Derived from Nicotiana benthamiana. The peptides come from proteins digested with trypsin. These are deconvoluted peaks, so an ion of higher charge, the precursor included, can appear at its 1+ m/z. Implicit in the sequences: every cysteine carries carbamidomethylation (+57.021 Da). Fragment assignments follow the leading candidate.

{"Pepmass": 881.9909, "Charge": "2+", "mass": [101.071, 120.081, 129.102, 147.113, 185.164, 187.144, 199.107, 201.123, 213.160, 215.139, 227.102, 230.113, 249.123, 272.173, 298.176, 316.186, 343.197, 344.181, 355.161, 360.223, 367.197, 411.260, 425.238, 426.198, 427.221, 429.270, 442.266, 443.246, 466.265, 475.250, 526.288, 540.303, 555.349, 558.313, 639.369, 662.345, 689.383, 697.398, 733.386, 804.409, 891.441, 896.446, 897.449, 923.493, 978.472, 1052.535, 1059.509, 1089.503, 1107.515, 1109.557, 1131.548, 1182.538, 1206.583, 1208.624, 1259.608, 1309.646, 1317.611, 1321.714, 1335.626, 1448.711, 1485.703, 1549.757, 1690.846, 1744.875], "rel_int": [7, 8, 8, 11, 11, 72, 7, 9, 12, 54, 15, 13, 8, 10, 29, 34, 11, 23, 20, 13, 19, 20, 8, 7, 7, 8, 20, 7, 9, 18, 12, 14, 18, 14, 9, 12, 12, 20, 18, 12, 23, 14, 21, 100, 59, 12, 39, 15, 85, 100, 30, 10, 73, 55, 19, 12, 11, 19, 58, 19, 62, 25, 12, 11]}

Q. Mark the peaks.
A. y2 (272.173), y6 (697.398), y8 (923.493), y9 (1052.535), y10 (1109.557), y11 (1208.624), y12 (1321.714), b2 (213.160), b4 (442.266), b5 (555.349), b4-NH3 (425.238), a2 (185.164), internal-TQL (343.197), imm Q (101.071)

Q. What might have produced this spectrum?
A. IVTQLVGEPEPSQLPR (0.99)

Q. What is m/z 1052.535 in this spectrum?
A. The ion y9 accounts for m/z 1052.535: the last 9 residues (EPEPSQLPR), charge 1+.

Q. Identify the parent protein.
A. DDT domain-containing protein DDR4-like (LOC107777602, A0AC58UE41, Nicotiana tabacum), residues 128 to 143; number of other genes with the same peptide: 1.

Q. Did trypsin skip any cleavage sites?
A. None were missed.

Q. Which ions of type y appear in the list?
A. y2, y6, y8, y9, y10, y11 and y12.